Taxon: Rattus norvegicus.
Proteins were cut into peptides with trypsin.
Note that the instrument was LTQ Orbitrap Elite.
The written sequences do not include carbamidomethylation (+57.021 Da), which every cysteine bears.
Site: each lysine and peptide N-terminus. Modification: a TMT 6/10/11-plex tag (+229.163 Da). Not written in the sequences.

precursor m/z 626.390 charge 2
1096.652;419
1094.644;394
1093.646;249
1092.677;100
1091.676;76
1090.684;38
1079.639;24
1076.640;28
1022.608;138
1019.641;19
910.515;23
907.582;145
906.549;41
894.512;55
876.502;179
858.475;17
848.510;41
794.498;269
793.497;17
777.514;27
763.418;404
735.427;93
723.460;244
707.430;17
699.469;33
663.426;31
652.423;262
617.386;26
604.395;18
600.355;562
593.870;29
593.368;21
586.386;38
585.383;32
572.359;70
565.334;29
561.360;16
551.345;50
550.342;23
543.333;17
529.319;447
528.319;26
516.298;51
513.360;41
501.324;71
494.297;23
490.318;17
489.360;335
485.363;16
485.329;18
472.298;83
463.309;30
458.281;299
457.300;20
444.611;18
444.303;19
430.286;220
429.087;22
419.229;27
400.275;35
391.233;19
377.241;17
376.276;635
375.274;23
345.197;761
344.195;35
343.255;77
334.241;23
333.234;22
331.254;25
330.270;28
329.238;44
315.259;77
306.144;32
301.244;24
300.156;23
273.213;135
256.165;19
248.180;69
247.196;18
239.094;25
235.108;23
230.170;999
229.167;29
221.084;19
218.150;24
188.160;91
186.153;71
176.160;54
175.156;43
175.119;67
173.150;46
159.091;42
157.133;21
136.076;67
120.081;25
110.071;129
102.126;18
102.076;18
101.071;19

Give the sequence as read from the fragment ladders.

The precursor ion (m/z 626.390, charge 2+) has a neutral mass of 1250.765 Da.

y ions read from the C-terminal end; the starting point is water plus a proton (19.018):
y1 376.276: +357.258 = K(+229.16)
y2 489.360: +113.084 = L/I
y3 652.423: +163.063 = Y
y4 723.460: +71.037 = A
y5 794.498: +71.038 = A
y6 907.582: +113.084 = L/I
End of the y ladder to MH+: 344.19 = D with the terminal +229.16

The b series is read from the N-terminus and starts from a proton (1.007):
b1 345.197: +344.190 = D with the terminal +229.16
b2 458.281: +113.084 = L/I
b3 529.319: +71.038 = A
b4 600.355: +71.036 = A
b5 763.418: +163.063 = Y
b6 876.502: +113.084 = L/I
Last b -> MH+ - H2O (whole peptide): 357.26 = K(+229.16)

Peptide matched to the spectrum: DIAAYIK, computed mass 1250.764 Da. The masses do not tell L from I, so that choice is not read from the ladders.

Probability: 99%
Interpreted peaks: 376.276 y1 +K; 489.360 y2 +I; 652.423 y3 +Y; 723.460 y4 +A; 794.498 y5 +A; 907.582 y6 +I; 345.197 b1 +D; 458.281 b2 +I; 529.319 b3 +A; 600.355 b4 +A; 763.418 b5 +Y; 876.502 b6 +I; 430.286 a2; 501.324 a3; 572.359 a4; 735.427 a5; 848.510 a6; 617.386 p-H2O^2+; 235.108 internal-AY; 256.165 internal-IAA; 306.144 internal-AAY; 419.229 internal-IAAY; 136.076 imm(Y); 230.170 tag ion